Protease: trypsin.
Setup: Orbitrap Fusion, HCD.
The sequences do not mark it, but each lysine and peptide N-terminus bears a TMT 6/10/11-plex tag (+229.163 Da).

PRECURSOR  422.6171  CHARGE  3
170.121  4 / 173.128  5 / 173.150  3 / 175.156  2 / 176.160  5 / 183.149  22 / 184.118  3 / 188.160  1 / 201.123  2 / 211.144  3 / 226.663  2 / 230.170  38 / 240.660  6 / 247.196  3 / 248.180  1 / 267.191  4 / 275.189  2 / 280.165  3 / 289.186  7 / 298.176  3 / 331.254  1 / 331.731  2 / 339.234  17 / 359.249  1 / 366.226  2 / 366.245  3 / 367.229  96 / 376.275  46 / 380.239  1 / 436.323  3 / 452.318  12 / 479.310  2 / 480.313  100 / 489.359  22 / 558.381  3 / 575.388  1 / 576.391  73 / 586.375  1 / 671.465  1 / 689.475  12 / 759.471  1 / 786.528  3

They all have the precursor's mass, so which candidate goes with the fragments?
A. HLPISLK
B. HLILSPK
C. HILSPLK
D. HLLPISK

Option A: HLPISLK.

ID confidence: 99%
What each peak is:
| m/z | ion |
|---|---|
| 173.13 | internal IS-CO |
| 183.15 | internal LP-CO |
| 184.12 | b1^2+ |
| 201.12 | internal IS |
| 211.14 | internal LP |
| 230.17 | cleaved tag |
| 240.66 | b2^2+ |
| 280.17 | internal PIS-H2O |
| 289.19 | b3^2+ |
| 298.18 | internal PIS |
| 339.23 | a1 |
| 359.25 | y1-NH3 |
| 367.23 | b1 |
| 376.28 | y1 |
| 380.24 | b5-H2O^2+ |
| 452.32 | a2 |
| 480.31 | b2 |
| 489.36 | y2 |
| 558.38 | y3-H2O |
| 576.39 | y3 |
| 671.47 | y4-H2O |
| 689.48 | y4 |
| 759.47 | b5-H2O |
| 786.53 | y5 |